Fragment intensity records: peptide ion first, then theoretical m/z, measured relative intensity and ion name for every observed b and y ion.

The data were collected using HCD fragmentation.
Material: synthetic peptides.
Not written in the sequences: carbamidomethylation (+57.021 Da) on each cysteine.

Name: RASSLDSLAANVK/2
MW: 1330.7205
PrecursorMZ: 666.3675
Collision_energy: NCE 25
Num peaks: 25
147.113 66 y1
228.146 4 b2
246.181 47 y2
359.180 4 b7(2+)
360.224 33 y3
402.210 3 b4
415.722 25 b8(2+)
431.261 22 y4
451.241 95 b9(2+)
486.759 73 b10(2+)
502.298 21 y5
515.294 8 b5
543.781 52 b11(2+)
593.315 79 b12(2+)
630.321 98 b6
702.414 75 y7
717.353 18 b7
830.437 46 b8
901.474 63 b9
972.511 70 b10
1017.557 3 y10
1086.554 100 b11
1104.589 3 y11
1175.627 10 y12
1185.622 72 b12

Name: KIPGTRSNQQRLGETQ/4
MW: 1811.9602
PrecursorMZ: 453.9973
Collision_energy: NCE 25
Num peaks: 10
147.076 52 y1
242.186 19 b2
248.124 10 y2
249.158 2 b5(2+)
422.906 8 b11(3+)
460.600 5 b12(3+)
479.608 4 b13(3+)
522.622 53 b14(3+)
524.601 6 y14(3+)
556.304 100 b15(3+)

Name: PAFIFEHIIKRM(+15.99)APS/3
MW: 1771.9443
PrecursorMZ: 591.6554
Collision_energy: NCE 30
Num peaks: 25
106.050 4 y1
169.097 61 b2
203.103 25 y2
316.166 25 b3
421.713 17 b7(2+)
429.250 6 b4
466.273 3 y8(2+)
478.255 5 b8(2+)
534.797 16 b9(2+)
534.803 16 y9(2+)
577.276 7 y5
599.324 7 y10(2+)
672.858 38 y11(2+)
705.361 13 b6
705.371 13 y6
729.400 34 y12(2+)
750.413 5 b12(2+)
785.932 6 b13(2+)
802.935 100 y13(2+)
818.455 20 y7
838.453 69 y14(2+)
842.420 6 b7
931.539 7 y8
1068.588 4 b9
1068.598 4 y9

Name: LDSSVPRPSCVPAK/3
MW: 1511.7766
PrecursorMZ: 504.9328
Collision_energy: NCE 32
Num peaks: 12
147.113 20 y1
218.150 5 y2
229.118 23 b2
315.203 33 y3
506.274 39 y9(2+)
555.808 13 y10(2+)
599.324 19 y11(2+)
642.840 100 y12(2+)
661.334 3 y6
700.354 80 y13(2+)
758.387 4 y7
1011.540 5 y9

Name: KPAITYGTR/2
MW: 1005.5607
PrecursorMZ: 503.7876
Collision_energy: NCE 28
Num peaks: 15
175.119 3 y1
226.155 12 b2
276.167 1 y2
297.192 3 b3
333.188 3 y3
410.276 8 b4
439.740 67 y8(2+)
496.251 10 y4
511.324 2 b5
597.299 29 y5
674.387 1 b6
710.383 24 y6
781.420 40 y7
832.456 2 b8
878.473 100 y8

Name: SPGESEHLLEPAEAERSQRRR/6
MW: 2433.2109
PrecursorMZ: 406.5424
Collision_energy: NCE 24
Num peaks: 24
175.119 5 y1
185.092 3 b2
242.114 2 b3
286.842 2 y6(3+)
329.857 1 y7(3+)
353.536 12 y8(3+)
362.648 12 b7(2+)
371.156 1 b4
396.550 59 y9(3+)
419.190 25 b8(2+)
420.229 44 y10(3+)
429.760 1 y6(2+)
452.580 100 y11(3+)
475.733 15 b9(2+)
495.594 3 y12(3+)
533.289 3 y13(3+)
540.254 15 b10(2+)
570.983 2 y14(3+)
587.231 1 b6
588.780 1 b11(2+)
629.840 1 y10(2+)
724.290 8 b7
837.374 4 b8
950.458 1 b9

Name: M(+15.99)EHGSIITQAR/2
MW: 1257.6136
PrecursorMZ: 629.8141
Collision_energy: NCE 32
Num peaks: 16
175.119 19 y1
246.156 6 y2
277.085 4 b2
374.215 3 y3
414.144 16 b3
471.166 4 b4
475.262 18 y4
491.775 100 y9(2+)
558.198 4 b5
588.346 23 y5
701.430 12 y6
784.366 4 b7
788.462 18 y7
845.484 73 y8
982.543 17 y9
1084.509 3 b10

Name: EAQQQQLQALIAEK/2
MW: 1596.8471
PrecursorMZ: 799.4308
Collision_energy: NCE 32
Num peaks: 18
147.113 35 y1
201.087 11 b2
276.155 18 y2
329.146 17 b3
347.193 100 y3
457.204 10 b4
460.277 49 y4
573.361 28 y5
644.398 46 y6
713.321 8 b6
772.456 43 y7
826.405 5 b7
885.540 50 y8
1013.599 47 y9
1025.501 4 b9
1138.585 5 b10
1141.658 30 y10
1269.716 18 y11

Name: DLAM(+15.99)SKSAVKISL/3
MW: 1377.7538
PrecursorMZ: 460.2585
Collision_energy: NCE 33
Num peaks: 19
132.102 50 y1
219.134 77 y2
229.118 65 b2
300.155 9 b3
315.713 1 y6(2+)
332.218 13 y3
423.276 4 y8(2+)
447.191 2 b4
460.313 23 y4
540.310 23 y10(2+)
559.381 12 y5
575.829 100 y11(2+)
580.821 3 b11(2+)
624.337 1 b12(2+)
630.419 6 y6
632.371 3 y12(2+)
717.451 15 y7
845.545 4 y8
932.578 10 y9

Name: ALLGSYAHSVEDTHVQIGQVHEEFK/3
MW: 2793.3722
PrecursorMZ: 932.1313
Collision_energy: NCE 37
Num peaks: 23
147.113 32 y1
185.128 100 b2
294.181 52 y2
298.213 10 b3
423.224 24 y3
552.266 47 y4
689.325 89 y5
741.355 9 b14(2+)
788.394 17 y6
790.889 9 b15(2+)
813.425 20 b8
898.434 8 y15(2+)
900.457 15 b9
939.971 8 b18(2+)
973.474 63 y8
991.484 9 y17(2+)
999.526 10 b10
1086.558 31 y9
1128.568 9 b11
1214.616 23 y10
1243.595 32 b12
1313.685 23 y11
1344.643 29 b13

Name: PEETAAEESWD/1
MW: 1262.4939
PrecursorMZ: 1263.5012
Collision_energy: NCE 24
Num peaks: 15
227.103 2 b2
320.124 3 y2
356.145 25 b3
457.193 14 b4
528.230 22 b5
599.267 43 b6
665.241 4 y5
728.310 60 b7
736.278 17 y6
807.316 12 y7
857.352 100 b8
908.363 15 y8
944.384 84 b9
1037.406 7 y9
1130.464 55 b10